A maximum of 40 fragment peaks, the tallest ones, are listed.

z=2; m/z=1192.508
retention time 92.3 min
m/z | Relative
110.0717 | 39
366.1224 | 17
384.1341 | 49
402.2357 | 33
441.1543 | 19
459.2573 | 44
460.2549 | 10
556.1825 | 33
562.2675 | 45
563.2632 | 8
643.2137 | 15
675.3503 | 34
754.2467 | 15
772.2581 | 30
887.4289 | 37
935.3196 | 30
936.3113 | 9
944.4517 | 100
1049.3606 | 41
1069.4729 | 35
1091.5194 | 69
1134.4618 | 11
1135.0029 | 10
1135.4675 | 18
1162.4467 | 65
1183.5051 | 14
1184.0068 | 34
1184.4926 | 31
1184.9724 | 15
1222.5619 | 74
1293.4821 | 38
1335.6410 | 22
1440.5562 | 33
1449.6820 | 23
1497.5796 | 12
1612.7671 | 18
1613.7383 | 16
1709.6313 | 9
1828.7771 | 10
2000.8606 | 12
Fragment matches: y4+ 402.2357, y5+ +G 459.2573, y6+ +C 562.2675, y7+ +I 675.3503, y9+ +PD 887.4289, y10+ +G 944.4517, y11+ +F 1091.5194, y12+ +M 1222.5619, y13+ +I 1335.6410, y14+ +N 1449.6820, y15+ +Y 1612.7671, y19+ 2000.8606, y20++ +H 1069.4729, b3+ +DMH 384.1341, b4+ +G 441.1543, b5+ +D 556.1825, b6+ +S 643.2137, b7+ +E 772.2581, b8+ +Y 935.3196, b9+ +N 1049.3606, b10+ +I 1162.4467, b11+ +M 1293.4821, b12+ +F 1440.5562, b13+ +G 1497.5796, b3-H2O+ 366.1224, b7-H2O+ 754.2467, p-H2O++ 1183.5051, Imm-H 110.0717, p-H2O++ 13C 1184.0068
Putative peptide: DMHGDSEYNIMFGPDICGPGTK [very high, 99%]
PTMs: none
Elemental formula: C101H150N26O35S3
Intensity explained: 88%
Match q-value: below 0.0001
From protein: Calreticulin (Calr, P14211)
Protein positions: 121-142
Neutral mass: 2383.001 Da
Stretches of unproven order: D1-M2, P14-D15, P19-K22

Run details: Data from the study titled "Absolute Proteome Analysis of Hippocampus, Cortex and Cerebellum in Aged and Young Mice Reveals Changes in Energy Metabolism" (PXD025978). The sample originates from Mus musculus. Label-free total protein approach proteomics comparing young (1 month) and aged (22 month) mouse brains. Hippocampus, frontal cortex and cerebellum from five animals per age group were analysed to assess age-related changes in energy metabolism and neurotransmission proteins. Sample conditions: strain: C57BL/10J; extract: SDS lysate, MED FASP LysC and trypsin digest. Digest: trypsin. Tandem mass spectra were obtained on Q Exactive HF by means of HCD fragmentation.